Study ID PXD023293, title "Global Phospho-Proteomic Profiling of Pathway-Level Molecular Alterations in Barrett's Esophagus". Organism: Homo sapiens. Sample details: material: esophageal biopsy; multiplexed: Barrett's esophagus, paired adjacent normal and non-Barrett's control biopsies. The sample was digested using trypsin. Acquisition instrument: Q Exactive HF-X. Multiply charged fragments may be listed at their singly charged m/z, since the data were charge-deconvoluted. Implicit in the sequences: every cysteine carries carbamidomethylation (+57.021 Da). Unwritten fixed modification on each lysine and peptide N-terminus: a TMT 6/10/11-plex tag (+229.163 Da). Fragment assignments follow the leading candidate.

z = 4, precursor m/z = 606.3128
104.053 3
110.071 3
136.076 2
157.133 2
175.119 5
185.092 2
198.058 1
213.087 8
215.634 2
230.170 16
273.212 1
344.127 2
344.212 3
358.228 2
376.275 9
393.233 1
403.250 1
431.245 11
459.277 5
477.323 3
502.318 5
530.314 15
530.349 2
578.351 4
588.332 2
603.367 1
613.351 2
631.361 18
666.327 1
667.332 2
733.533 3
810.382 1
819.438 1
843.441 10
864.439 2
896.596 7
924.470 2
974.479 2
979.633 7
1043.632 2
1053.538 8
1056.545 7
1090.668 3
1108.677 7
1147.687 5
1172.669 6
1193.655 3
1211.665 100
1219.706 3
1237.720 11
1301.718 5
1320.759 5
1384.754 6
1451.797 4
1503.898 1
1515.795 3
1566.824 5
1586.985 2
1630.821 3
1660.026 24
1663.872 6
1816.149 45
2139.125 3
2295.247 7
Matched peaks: [(376.275, "y1"), (733.533, "y2"), (896.596, "y3"), (1043.632, "y4"), (1172.669, "y5"), (1301.718, "y6"), (344.212, "b1"), (431.245, "b2"), (530.314, "b3"), (631.361, "b4"), (843.441, "b6"), (974.479, "b7"), (979.633, "y4-CH4SO"), (1108.677, "y5-CH4SO"), (1237.720, "y6-CH4SO"), (1384.754, "y7-CH4SO"), (1515.795, "y8-CH4SO"), (1630.821, "y9-CH4SO"), (613.351, "b4-H2O"), (403.250, "a2"), (502.318, "a3"), (603.367, "a4"), (344.127, "internal PDM"), (104.053, "Imm-M"), (136.076, "Imm-Y"), (230.170, "whole tag")]
Putative IDs:
  NSVTPDMM[+15.9949]EEM[+15.9949]YKK (confidence 90%)
  NSVTPDM[+15.9949]MEEM[+15.9949]YKK (confidence 5%)
These differ only in where the modification sits.
Modified residues: oxidation on M8 and oxidation on M11
Elemental formula: C95[13C]12H175N20[15N]3O33S3
Error: +0.9 ppm
Protein match: Large ribosomal subunit protein uL18 (RPL5, P46777)
Precursor neutral mass: 2421.222 Da
Order taken from the database: P5-D6